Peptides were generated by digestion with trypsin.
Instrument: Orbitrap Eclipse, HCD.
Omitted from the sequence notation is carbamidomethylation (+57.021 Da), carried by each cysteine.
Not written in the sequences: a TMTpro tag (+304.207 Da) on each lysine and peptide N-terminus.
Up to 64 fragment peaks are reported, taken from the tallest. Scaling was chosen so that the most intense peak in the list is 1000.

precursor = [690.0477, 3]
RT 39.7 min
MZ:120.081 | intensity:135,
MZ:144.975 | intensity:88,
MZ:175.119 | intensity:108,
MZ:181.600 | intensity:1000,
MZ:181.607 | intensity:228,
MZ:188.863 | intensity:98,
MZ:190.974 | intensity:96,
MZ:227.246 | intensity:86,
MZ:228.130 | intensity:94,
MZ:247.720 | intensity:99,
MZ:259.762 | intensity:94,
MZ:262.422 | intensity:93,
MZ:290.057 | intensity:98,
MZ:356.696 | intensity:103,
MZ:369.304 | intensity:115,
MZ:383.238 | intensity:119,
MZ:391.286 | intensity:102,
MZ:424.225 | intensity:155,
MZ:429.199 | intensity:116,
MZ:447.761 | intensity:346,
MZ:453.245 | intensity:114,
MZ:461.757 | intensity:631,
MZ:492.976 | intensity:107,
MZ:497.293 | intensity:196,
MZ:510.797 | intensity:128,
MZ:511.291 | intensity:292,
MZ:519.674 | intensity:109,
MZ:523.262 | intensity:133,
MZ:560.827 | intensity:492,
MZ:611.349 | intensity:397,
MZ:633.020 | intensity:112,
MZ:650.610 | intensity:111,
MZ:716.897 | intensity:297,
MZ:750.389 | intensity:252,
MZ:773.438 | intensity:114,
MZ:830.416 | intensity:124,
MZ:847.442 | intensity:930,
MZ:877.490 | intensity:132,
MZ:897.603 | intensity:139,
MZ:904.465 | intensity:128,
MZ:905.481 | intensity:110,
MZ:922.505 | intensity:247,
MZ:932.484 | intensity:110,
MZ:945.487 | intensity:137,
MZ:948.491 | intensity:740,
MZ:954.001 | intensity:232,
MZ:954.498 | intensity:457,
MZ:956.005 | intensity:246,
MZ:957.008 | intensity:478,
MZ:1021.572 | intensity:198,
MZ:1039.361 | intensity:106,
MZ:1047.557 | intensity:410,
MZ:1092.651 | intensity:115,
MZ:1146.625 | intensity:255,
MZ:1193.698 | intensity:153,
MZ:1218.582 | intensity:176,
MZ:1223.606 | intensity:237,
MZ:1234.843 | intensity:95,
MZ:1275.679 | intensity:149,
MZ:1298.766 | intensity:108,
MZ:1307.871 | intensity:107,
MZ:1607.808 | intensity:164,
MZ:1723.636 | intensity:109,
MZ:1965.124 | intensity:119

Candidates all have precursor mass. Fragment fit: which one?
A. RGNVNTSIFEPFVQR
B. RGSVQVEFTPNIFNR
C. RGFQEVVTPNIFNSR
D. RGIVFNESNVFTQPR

Option C.

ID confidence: secure, 99%
Fragment annotation:
- 175.119: y1
- 523.262: y4
- 750.389: y6
- 847.442: y7
- 424.225: y7++
- 948.491: y8
- 1047.557: y9
- 1146.625: y10
- 1275.679: y11
- 1607.808: y14
- 922.505: b5
- 461.757: b5++
- 1021.572: b6
- 511.291: b6++
- 560.827: b7++
- 611.349: b8++
- 716.897: b10++
- 773.438: b11++
- 830.416: y7-NH3
- 905.481: b5-NH3
- 453.245: b5-NH3++
- 120.081: Imm-F